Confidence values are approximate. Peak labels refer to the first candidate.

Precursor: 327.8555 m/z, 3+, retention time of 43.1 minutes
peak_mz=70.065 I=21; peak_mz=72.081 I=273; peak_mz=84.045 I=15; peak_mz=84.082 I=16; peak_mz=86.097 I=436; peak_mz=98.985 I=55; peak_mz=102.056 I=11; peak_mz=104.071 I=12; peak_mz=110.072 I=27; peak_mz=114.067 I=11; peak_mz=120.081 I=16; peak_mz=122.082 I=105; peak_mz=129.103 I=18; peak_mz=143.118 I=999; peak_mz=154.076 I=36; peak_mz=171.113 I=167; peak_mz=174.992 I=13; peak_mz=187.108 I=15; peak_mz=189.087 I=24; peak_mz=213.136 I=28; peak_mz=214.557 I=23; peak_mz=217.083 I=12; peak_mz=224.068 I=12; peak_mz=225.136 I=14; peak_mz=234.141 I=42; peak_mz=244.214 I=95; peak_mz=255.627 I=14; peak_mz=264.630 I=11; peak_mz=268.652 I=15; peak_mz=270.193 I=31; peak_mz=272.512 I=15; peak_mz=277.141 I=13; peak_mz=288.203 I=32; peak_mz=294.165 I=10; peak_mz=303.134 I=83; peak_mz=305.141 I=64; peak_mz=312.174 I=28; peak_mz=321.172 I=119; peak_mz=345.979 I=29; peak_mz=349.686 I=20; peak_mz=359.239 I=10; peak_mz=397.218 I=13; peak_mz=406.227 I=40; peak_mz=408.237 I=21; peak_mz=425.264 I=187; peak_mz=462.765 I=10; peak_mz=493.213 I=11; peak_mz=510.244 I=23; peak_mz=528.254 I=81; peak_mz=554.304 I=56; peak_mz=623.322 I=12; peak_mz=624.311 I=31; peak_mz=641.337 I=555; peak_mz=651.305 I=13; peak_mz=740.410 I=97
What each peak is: 288.203 = y2 | 425.264 = y3 | 213.136 = y3++ | 554.304 = y4 | 641.337 = y5 | 321.172 = y5++ | 740.410 = y6 | 406.227 = y7++ | 462.765 = y8++ | 171.113 = b2 | 270.193 = y2-H2O | 408.237 = y3-NH3 | 268.652 = y4-H2O++ | 623.322 = y5-H2O | 624.311 = y5-NH3 | 397.218 = y7-H2O++ | 143.118 = a2 | 187.108 = int VS | 189.087 = int SE-CO | 217.083 = int SE | 510.244 = int SEHR | 72.081 = V immonium | 84.045 = E-H2O immonium | 86.097 = L/I immonium | 102.056 = E immonium | 110.072 = H immonium
Best hit: GLAVSEHRL
Match confidence: 0.99
Mods: none | Calculated mass: 980.5403 Da | Matched intensity: 79% | From protein: Prostate tumor-overexpressed gene 1 protein (PTOV1, Q86YD1) | Species: Homo sapiens | Neutral mass: 980.545 Da | Residues whose order the peaks leave open: R8-L9

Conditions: Origin (species): Homo sapiens. Sample details: extract: MHC class I immunoprecipitated peptides. Enzyme: none (no digestion step). MS/MS acquired on orbitrap.